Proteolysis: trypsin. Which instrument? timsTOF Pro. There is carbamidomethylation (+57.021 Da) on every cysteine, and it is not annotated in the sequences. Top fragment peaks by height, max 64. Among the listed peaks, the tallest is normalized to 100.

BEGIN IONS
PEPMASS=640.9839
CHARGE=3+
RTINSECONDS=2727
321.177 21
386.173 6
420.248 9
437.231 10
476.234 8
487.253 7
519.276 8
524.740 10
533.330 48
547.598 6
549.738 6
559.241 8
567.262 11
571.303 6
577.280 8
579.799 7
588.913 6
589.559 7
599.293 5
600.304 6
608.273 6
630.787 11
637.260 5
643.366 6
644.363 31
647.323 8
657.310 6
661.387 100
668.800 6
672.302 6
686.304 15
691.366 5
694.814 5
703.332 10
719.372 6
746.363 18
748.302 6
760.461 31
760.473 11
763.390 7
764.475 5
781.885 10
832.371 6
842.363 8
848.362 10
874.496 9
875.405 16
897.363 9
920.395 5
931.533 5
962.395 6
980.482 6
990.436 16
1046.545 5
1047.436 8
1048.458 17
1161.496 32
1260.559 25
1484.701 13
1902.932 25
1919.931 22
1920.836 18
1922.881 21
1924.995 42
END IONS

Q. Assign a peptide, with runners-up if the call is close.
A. AQVHYFEDGNVQLVSSK
ID confidence: near certain, 99%

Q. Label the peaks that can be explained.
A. 321.177 = y3, 420.248 = y4, 533.330 = y5, 571.303 = a5, 599.293 = b5, 630.787 = b11++, 643.366 = y6-H2O, 644.363 = y6-NH3, 661.387 = y6, 686.304 = b12-NH3++, 694.814 = b12++, 746.363 = b6, 760.461 = y7, 874.496 = y8, 875.405 = b7, 931.533 = y9, 990.436 = b8, 1046.545 = y10, 1047.436 = b9, 1161.496 = b10, 1260.559 = b11, 1484.701 = b13-NH3